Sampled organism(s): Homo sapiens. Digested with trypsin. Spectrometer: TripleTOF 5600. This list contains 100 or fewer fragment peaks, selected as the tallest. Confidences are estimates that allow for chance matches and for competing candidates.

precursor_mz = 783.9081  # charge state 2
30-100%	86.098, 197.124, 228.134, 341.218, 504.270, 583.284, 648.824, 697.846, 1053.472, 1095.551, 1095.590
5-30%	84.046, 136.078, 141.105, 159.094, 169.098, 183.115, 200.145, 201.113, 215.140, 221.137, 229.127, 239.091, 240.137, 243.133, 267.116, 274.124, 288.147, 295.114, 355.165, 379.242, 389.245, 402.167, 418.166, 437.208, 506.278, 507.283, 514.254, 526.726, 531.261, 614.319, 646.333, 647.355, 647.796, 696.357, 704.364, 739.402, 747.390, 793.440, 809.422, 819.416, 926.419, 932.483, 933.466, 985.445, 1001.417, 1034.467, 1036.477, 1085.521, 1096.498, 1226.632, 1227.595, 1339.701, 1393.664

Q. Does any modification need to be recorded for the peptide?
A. None.

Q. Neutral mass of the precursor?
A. The expression (m/z − 1.00728) × 2 evaluates to 1565.802 Da.

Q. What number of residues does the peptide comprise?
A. 13 residues in total.

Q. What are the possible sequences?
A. {"LNLMYIDSIDLEK": "99%"}

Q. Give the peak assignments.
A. [(84.046, "immonium E-H2O"), (86.098, "immonium L/I"), (136.078, "immonium Y"), (228.134, "b2"), (341.218, "b3"), (389.245, "y3"), (504.270, "y4"), (819.416, "y7"), (932.483, "y8"), (1095.551, "y9"), (1339.701, "y11")]

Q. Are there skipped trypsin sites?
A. No.

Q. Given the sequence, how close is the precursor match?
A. Theoretical m/z 783.9078; mass error +0.4 ppm.

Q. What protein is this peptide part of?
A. CTP synthase 2 (CTPS2, Q9NRF8), residues 332 to 344.